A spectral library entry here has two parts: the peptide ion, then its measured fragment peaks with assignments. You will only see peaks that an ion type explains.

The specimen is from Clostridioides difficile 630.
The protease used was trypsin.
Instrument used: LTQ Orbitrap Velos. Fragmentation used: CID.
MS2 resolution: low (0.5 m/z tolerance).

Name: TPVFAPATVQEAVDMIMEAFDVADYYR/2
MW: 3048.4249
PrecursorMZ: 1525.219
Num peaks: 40
488.4 5 a5
501.5 25 y3
516.4 11 b5
616.4 11 y4
687.5 33 y5
688.4 7 y5 isotope
786.5 34 y6
884.6 16 b9
901.5 43 y7
919.6 7 y15²⁺
1012.7 5 b10
1048.7 44 y8
1049.5 20 y8 isotope
1101.7 5 y9-H2O
1113.7 8 a11
1119.7 92 y9
1120.5 14 y9 isotope
1230.7 7 y10-H2O
1248.6 60 y10
1249.7 16 y10 isotope
1294.0 6 b13-H2O
1303.5 18 y23²⁺
1379.7 98 y11
1380.8 44 y11 isotope
1426.9 24 b14
1475.0 13 y26²⁺
1492.8 54 y12
1493.8 25 y12 isotope
1623.9 60 y13
1624.9 22 y13 isotope
1652.9 6 b16-H2O
1670.8 22 b16
1672.0 11 b16 isotope
1738.8 100 y14
1739.9 60 y14 isotope
1802.1 12 b17
1803.1 7 b17 isotope
1820.9 15 y15-NH3
1837.9 23 y15
1839.1 24 y15 isotope
How sure: 99%

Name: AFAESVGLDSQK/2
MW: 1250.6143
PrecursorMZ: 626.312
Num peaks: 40
201.1 3 b2-H2O
219.1 11 b2
290.2 13 b3
362.3 11 y3
391.3 3 a4
419.2 14 b4
477.3 32 y4
488.4 8 b5-H2O
506.2 8 b5
517.4 18 y10²⁺
572.4 2 y5-H2O
587.3 30 b6-H2O
588.4 5 b6-H2O isotope
590.5 21 y5
591.4 5 y5 isotope
605.3 31 b6
606.5 5 b6 isotope
617.5 42 p-H2O²⁺
644.4 4 b7-H2O
647.4 100 y6
648.4 16 y6 isotope
662.4 4 b7
746.5 31 y7
757.5 8 b8-H2O
758.6 2 b8-H2O isotope
775.4 14 b8
776.5 7 b8 isotope
833.5 46 y8
834.5 10 y8 isotope
890.5 13 b9
891.6 4 b9 isotope
959.6 3 b10-H2O
962.6 27 y9
963.7 5 y9 isotope
977.6 3 b10
1015.6 3 y10-H2O
1033.5 46 y10
1034.6 11 y10 isotope
1105.7 5 b11
1106.6 3 b11 isotope
How sure: 99%

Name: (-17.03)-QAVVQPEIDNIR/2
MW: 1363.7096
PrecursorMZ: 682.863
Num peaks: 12
353.3 5 a4
381.3 14 b4
483.9 4 y8-H2O²⁺
492.8 5 y8²⁺
509.3 16 b5
517.3 6 y4
542.4 4 y9²⁺
848.4 7 b8
856.6 100 y7
857.6 4 y7 isotope
984.6 8 y8
1190.8 2 b11
How sure: 99%

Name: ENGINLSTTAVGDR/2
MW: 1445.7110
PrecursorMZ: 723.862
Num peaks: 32
347.2 28 y3
396.1 9 b4-H2O
414.2 5 b4
446.2 18 y4
510.2 11 b5-H2O
517.3 24 y5
528.4 5 b5
613.3 4 a6
618.3 17 y6
623.3 42 b6-H2O
641.4 13 b6
702.3 6 y7-NH3
710.4 6 b7-H2O
711.4 9 b7-NH3
715.0 60 p-H2O²⁺
806.4 100 y8
807.4 24 y8 isotope
829.4 3 b8
919.5 30 y9
920.5 6 y9 isotope
930.3 9 b9
983.6 5 b10-H2O
984.5 7 b10-NH3
1001.5 7 b10
1033.5 60 y10
1034.6 17 y10 isotope
1082.6 10 b11-H2O
1100.6 13 b11
1101.7 4 b11 isotope
1146.7 5 y11
1203.6 10 y12
1272.8 6 b13
How sure: 99%

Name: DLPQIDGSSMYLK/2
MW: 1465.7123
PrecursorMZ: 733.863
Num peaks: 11
454.2 3 b4
567.3 4 b5
611.0 6 y11-H2O²⁺
619.9 100 y11²⁺
641.4 2 y5
785.4 5 y7
900.4 11 y8
901.5 1 y8 isotope
1013.5 5 y9
1238.6 4 y11
1320.6 2 b12
How sure: 99%